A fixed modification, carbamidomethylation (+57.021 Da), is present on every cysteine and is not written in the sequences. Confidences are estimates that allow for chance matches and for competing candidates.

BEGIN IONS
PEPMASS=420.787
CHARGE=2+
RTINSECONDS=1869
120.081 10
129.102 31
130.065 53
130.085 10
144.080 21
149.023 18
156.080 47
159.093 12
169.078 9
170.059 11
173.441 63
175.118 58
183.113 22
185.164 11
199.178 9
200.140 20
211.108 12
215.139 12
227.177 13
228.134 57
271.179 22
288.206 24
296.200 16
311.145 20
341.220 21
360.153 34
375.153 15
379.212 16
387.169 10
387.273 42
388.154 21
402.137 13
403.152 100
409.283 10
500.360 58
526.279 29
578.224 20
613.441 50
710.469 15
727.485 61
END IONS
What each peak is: y1 at 175.12, y2 at 288.21, y3 at 387.27, y4 at 500.36, y5 at 613.44, y6 at 727.49, b2 at 228.13, b3 at 341.22, y2-17 at 271.18, y6-17 at 710.47, b2-17 at 211.11, a2 at 200.14, int IL at 227.18
Suggested sequence: INILVIR
Estimated confidence: 99%
Not ruled out: nothing close
Chemical formula: C39H73N11O9; Calculated monoisotopic mass: 839.5593 Da; Explained intensity: 41%; Bond coverage: 6 of 6; Observed mass: 839.559 Da; Order not shown by the fragments: none

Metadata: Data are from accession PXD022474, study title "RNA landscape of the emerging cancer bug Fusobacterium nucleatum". The biological source of the sample is Fusobacterium nucleatum subsp. nucleatum ATCC 23726. Conditions of this sample: strain: ATCC 23726. Proteins were cut into peptides with trypsin. Mass spectrometer: Orbitrap Fusion. Fragmentation method: HCD.